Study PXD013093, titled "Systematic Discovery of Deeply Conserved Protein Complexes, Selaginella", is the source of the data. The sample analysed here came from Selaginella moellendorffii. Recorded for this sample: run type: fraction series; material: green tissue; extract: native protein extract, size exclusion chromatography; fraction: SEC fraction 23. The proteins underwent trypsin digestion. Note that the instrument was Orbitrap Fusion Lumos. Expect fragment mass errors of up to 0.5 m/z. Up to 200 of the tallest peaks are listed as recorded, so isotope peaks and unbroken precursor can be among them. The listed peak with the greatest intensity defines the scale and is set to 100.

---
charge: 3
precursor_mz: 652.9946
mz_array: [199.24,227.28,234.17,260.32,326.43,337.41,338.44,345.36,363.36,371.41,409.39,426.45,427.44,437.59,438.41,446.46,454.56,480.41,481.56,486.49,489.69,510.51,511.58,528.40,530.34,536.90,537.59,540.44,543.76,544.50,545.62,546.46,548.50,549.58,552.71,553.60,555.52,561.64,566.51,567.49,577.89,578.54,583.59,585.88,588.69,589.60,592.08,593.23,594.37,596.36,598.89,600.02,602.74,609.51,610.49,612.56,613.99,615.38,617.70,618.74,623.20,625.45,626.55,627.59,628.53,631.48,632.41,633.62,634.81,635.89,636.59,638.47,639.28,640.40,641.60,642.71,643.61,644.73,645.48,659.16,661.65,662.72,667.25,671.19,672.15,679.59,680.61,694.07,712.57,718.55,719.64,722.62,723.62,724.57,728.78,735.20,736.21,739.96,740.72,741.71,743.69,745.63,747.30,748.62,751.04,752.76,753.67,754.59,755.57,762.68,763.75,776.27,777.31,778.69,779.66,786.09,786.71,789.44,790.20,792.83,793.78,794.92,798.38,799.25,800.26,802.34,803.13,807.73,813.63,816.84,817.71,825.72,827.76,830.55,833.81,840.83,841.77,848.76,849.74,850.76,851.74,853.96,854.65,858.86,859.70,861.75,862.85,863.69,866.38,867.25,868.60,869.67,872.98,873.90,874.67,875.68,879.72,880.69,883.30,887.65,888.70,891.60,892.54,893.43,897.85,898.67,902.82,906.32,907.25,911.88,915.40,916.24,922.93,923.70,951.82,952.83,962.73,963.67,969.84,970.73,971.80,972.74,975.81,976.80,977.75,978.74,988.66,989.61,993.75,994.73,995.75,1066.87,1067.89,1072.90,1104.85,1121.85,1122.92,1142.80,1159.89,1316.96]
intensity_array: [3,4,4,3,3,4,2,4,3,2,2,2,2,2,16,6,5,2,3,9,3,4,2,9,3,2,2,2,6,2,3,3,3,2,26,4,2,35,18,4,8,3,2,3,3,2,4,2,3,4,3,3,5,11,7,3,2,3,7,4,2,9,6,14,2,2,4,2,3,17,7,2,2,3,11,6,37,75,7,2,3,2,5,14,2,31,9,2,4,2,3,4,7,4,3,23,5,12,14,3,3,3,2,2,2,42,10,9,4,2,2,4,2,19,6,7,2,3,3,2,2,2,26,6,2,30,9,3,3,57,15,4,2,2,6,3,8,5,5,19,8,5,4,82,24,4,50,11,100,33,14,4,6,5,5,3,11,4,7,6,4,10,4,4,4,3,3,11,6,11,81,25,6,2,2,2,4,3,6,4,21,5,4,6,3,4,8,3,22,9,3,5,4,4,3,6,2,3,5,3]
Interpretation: KLLVYGSSFAHEFDESK 0.99
PTMs: none
Formula: C90H133N21O28
Mass error: -0.5 ppm
Bonds covered: 10 of 16
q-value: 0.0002
Measured neutral mass: 1955.962 Da
Fragment ions: 234.17 [y2]; 625.45 [y5]; 671.19 [y12^2+]; 740.72 [b13^2+]; 752.76 [y13^2+]; 798.38 [b14^2+]; 802.34 [y14^2+]; 858.86 [y15^2+]; 862.85 [b15^2+]; 891.60 [y7]; 892.54 [y7 isotope]; 915.40 [y16^2+]